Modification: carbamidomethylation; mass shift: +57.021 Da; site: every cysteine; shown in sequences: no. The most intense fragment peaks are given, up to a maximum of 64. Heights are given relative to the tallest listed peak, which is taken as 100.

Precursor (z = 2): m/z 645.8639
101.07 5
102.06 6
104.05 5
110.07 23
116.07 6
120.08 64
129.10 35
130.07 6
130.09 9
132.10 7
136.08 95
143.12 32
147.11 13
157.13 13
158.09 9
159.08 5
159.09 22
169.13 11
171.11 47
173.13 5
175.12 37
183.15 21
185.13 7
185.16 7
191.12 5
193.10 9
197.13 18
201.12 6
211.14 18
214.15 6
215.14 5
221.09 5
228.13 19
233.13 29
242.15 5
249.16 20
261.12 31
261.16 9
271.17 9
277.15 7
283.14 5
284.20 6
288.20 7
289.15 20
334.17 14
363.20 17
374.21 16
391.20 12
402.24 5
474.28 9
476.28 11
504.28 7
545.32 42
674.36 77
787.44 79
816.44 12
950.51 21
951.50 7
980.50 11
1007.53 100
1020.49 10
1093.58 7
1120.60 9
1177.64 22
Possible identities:
* IGLGYIEAWLR	99%
Molecular formula: C62H95N15O15; Calculated mass: 1289.7132 Da; Precursor mass error: +0.0 ppm; Intensity explained: 59%; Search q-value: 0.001; Measured neutral mass: 1289.713 Da; Peptide ends: one end was not made by the enzyme
Annotation: imm(E) at 102.06, imm(Y) at 136.08, a2 at 143.12, y1-NH3 at 158.09, imm(W) at 159.09, b2 at 171.11, y1 at 175.12, internal GY-CO at 193.10, internal GY at 221.09, internal GLG at 228.13, internal YI-CO at 249.16, y2-NH3 at 271.17, internal YI at 277.15, b3 at 284.20, y2 at 288.20, internal LGY at 334.17, internal GLGY at 391.20, y3 at 474.28, a5 at 476.28, b5 at 504.28, y4 at 545.32, y5 at 674.36, y6 at 787.44, y7 at 950.51, y8 at 1007.53, y10 at 1177.64

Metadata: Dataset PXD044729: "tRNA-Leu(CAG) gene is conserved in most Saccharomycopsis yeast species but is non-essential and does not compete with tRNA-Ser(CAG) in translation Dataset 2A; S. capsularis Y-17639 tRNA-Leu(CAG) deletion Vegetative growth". The sample was sourced from Saccharomycopsis capsularis. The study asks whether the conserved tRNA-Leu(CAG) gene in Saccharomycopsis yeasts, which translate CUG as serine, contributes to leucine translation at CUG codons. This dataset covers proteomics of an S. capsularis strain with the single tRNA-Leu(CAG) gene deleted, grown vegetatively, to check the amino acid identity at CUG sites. Experimental condition: strain: NRRL Y-17639; genotype: tRNA-Leu(CAG) deletion; material: cells; medium: YPD agar; time: 3 days vegetative growth. Digestion of the proteins employed trypsin. Mass spectrometer used: Q Exactive. These are deconvoluted peaks, so an ion of higher charge, the precursor included, can appear at its 1+ m/z.